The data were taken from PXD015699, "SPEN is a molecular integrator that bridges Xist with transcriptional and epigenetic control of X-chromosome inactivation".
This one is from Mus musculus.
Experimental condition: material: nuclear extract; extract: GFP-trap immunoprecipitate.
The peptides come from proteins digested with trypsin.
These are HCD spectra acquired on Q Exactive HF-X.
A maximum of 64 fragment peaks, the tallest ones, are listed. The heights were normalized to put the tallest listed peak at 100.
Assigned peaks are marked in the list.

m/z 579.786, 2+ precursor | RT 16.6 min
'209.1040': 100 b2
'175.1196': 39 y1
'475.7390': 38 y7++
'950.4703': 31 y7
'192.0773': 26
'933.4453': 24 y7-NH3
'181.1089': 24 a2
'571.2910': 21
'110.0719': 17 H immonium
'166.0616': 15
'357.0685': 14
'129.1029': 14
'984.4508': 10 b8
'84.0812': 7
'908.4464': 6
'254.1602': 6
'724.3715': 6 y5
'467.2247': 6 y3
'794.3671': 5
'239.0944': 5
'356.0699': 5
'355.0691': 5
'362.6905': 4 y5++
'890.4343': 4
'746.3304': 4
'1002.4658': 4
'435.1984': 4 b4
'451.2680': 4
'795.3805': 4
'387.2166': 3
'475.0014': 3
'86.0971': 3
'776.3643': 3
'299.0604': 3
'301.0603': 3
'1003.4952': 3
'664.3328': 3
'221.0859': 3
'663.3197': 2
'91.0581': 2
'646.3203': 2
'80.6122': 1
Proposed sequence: AHPETRYER
Est. probability: 95%
Elemental formula: C49H75N17O16; Calculated monoisotopic mass: 1157.5578 Da; Share of listed intensity explained: 62%; Bond coverage: 4 of 8; Observed mass: 1157.557 Da; Order not fixed by the main ion series: A1-H2, P3-E4, T5-R6, Y7-E8